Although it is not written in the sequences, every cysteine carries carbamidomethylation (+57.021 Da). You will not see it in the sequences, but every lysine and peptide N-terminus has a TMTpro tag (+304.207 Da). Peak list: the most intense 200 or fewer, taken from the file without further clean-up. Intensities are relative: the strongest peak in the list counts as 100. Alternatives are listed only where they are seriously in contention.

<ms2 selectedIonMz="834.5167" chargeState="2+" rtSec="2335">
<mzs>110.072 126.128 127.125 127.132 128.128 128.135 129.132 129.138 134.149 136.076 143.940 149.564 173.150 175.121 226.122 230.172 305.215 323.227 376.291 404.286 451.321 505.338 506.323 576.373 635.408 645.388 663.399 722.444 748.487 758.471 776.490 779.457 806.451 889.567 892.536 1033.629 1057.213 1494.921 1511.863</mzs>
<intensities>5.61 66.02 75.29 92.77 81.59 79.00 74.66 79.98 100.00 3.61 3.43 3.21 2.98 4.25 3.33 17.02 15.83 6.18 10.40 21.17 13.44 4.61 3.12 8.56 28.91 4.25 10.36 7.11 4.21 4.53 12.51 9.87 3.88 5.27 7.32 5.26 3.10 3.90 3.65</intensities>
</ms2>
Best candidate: VTASLLGSPSK - 0.99
Mods: only the fixed ones
Chemical formula: C62[13C]14H132N14[15N]4O22
Calculated monoisotopic mass: 1667.0115 Da
Source protein: Serine/threonine-protein kinase MRCK beta (Cdc42bpb, Q7TT50)
Protein positions: 1179-1189
Taxon: Mus musculus
Precursor neutral mass: 1667.019 Da
Residues whose order the peaks leave open: P9-S10
Peak assignments: 134.15 (tag reporter); 127.13 (tag reporter); 128.13 (tag reporter); 129.14 (tag reporter); 128.14 (tag reporter); 127.13 (tag reporter); 129.13 (tag reporter); 126.13 (tag reporter); 635.41 (y3); 404.29 (b1); 305.22 (intact tag); 451.32 (y1); 776.49 (b5); 376.29 (a1); 663.40 (b4); 779.46 (y5); 576.37 (b3); 892.54 (y6); 722.44 (y4); 889.57 (b6); 1033.63 (b8); 505.34 (b2); 758.47 (b5-H2O); 645.39 (b4-H2O)

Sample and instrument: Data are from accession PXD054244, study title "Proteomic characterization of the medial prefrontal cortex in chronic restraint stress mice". Source organism: Mus musculus. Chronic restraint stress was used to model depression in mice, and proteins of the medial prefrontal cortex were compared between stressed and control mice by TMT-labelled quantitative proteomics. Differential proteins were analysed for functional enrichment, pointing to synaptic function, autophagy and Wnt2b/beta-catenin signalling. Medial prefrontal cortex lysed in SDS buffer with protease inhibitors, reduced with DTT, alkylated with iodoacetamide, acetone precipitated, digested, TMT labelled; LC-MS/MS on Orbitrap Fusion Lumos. The sample: material: medial prefrontal cortex. Enzyme: trypsin. Measurements were performed with Orbitrap Fusion Lumos as the instrument.